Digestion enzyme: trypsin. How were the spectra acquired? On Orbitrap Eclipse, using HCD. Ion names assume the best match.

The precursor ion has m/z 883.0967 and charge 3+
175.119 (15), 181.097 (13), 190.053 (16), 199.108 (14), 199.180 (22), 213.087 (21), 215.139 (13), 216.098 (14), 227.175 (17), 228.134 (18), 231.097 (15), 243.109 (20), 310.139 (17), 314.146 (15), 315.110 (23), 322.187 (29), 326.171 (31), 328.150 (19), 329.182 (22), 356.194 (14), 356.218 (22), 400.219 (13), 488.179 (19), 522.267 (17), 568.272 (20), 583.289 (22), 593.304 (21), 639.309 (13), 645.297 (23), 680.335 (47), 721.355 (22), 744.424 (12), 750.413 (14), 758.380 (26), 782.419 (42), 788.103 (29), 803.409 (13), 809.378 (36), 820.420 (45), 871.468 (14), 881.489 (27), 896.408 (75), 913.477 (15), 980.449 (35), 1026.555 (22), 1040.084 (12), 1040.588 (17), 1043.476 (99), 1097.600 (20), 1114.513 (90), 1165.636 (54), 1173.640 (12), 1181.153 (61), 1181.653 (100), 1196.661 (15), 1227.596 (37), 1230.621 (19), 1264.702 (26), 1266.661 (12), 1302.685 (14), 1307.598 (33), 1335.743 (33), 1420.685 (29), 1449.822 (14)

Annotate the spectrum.
175.119  y1
310.139  internal-PTE-H2O
322.187  y2
326.171  b3
328.150  internal-PTE
356.218  internal-EII
488.179  internal-C[+57.0215]PTE
522.267  y4
593.304  y5
680.335  y6
721.355  b6
809.378  y7
820.420  b7
896.408  y8
980.449  b8
1043.476  y9
1114.513  y10
1227.596  y11
1307.598  b11
1420.685  b12

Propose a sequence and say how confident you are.
PLDFTFVC[+57.0215]PTEIIAFSESAAEFR, probability 99%

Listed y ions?
y1, y2, y4, y5, y6, y7, y8, y9, y10 and y11.

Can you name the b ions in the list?
b3, b6, b7, b8, b11 and b12.

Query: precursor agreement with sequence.
Expected m/z 883.0965; deviation +0.3 ppm.

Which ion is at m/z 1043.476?
At m/z 1043.476: y9, corresponding to the last 9 residues (FSESAAEFR), charge 1+.